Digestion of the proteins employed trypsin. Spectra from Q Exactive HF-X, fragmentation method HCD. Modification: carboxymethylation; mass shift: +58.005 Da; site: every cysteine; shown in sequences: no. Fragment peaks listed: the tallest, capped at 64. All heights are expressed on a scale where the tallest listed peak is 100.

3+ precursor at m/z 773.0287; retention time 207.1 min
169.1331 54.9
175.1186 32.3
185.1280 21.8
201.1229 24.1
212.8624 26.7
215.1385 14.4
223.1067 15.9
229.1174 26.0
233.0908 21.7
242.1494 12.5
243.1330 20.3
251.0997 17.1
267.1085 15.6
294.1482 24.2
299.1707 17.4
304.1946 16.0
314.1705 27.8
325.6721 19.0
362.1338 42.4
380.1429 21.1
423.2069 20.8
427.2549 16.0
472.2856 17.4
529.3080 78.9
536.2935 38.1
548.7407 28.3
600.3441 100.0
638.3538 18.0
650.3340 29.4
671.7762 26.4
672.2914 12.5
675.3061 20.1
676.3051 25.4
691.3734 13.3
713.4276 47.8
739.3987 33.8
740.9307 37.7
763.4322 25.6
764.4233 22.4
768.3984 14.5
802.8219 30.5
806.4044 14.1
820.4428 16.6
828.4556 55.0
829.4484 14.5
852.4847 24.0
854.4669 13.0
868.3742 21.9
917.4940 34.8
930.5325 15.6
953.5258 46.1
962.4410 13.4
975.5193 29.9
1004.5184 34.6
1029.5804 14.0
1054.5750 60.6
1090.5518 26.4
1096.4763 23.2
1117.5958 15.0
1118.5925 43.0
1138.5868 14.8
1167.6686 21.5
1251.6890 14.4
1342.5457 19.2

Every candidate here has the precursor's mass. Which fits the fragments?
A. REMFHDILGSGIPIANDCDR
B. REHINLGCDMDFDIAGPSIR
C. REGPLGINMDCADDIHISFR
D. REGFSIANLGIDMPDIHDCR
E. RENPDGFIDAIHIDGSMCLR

Selected: B, REHINLGCDMDFDIAGPSIR. b and y ions matched in the spectrum: 1 for A, 18 for B, 2 for C, 1 for D and 1 for E.

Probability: 0.99
Fragment assignments: 175.1186: y1, 472.2856: y4, 529.3080: y5, 600.3441: y6, 713.4276: y7, 828.4556: y8, 975.5193: y9, 1090.5518: y10, 423.2069: b3, 536.2935: b4, 650.3340: b5, 325.6721: b5(2+), 820.4428: b7, 1096.4763: b9, 548.7407: b9(2+), 1342.5457: b11, 671.7762: b11(2+), 802.8219: b13(2+), 242.1494: IAG internal